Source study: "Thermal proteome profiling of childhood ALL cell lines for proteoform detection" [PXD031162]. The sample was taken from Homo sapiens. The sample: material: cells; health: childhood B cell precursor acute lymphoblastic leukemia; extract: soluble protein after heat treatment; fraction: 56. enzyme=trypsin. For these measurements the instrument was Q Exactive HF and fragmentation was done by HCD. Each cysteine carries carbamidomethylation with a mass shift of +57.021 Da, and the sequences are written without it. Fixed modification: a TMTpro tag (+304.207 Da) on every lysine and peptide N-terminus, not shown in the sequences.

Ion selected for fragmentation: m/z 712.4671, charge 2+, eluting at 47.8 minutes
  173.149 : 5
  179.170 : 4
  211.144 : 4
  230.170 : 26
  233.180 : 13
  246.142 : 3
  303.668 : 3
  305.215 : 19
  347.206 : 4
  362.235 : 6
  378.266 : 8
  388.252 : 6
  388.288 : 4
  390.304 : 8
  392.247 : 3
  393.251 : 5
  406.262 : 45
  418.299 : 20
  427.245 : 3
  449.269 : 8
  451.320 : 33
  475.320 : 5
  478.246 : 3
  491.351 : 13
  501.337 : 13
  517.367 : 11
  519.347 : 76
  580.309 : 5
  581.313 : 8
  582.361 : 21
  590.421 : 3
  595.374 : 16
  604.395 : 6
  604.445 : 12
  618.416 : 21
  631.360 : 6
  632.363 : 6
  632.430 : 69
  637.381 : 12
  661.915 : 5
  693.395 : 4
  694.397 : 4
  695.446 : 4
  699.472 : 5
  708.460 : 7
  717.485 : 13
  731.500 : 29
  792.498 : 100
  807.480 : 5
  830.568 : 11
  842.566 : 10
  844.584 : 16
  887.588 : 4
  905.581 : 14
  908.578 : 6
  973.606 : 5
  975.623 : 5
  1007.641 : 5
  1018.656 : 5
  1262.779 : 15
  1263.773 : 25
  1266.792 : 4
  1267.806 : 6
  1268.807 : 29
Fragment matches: 451.320 y1, 582.361 y2, 695.446 y3, 792.498 y4, 905.581 y5, 1018.656 y6, 406.262 b1, 519.347 b2, 632.430 b3, 842.566 b5, 973.606 b6, 501.337 b2-H2O, 378.266 a1, 491.351 a2, 211.144 internal IP, 305.215 whole tag
Top candidate: TIIPLMK [very high]
PTMs: only the fixed ones | Mass error: +4.7 ppm | Share of listed intensity explained: 50% | Protein: Fatty acid synthase (FASN, P49327) | Location: 780-786 | Protein's organism: Homo sapiens | Precursor neutral mass: 1422.920 Da | Peptide ends: one end was not made by the enzyme | Residues the ladder does not order: none